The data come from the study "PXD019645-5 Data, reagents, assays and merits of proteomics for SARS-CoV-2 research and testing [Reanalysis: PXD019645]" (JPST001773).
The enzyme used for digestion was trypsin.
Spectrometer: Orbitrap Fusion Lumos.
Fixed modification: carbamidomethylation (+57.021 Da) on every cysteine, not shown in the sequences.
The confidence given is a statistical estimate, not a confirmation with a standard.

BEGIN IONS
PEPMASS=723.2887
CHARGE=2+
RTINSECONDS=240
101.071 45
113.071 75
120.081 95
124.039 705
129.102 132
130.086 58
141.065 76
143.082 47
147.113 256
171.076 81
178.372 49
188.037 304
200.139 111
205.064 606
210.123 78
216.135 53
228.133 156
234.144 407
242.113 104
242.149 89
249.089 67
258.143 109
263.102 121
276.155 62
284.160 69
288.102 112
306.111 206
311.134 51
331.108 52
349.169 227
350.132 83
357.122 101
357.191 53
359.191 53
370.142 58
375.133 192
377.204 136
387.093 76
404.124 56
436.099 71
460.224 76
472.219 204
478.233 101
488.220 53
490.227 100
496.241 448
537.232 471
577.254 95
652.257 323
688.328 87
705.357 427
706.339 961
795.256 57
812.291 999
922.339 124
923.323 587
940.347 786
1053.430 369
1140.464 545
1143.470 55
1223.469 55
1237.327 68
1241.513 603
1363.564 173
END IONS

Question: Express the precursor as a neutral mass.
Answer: With 1.00728 as the proton mass, (m/z − 1.00728) × 2 = 1444.563 Da.

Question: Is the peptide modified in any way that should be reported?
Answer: Yes, the peptide is modified: oxidation on M2.

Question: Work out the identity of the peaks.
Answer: 101.071 imm(Q), 129.102 y1-H2O, 130.086 y1-NH3, 141.065 b2-CH4SO, 147.113 y1, 205.064 b2, 242.113 b3-CH4SO, 242.149 int(LQ), 249.089 int(M[+15.9949]T), 258.143 y2-H2O, 276.155 y2, 288.102 b3-H2O, 306.111 b3, 359.191 y3-H2O, 375.133 b4-H2O, 377.204 y3, 404.124 int(QCD), 488.220 b5-H2O, 537.232 y4, 652.257 y5, 812.291 y6, 922.339 y7-H2O, 923.323 y7-NH3, 940.347 y7, 1053.430 y8, 1140.464 y9, 1241.513 y10

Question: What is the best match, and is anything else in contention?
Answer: GM[+15.9949]TSLQCDCTEK
Reliability: 99%
Competing matches: nothing close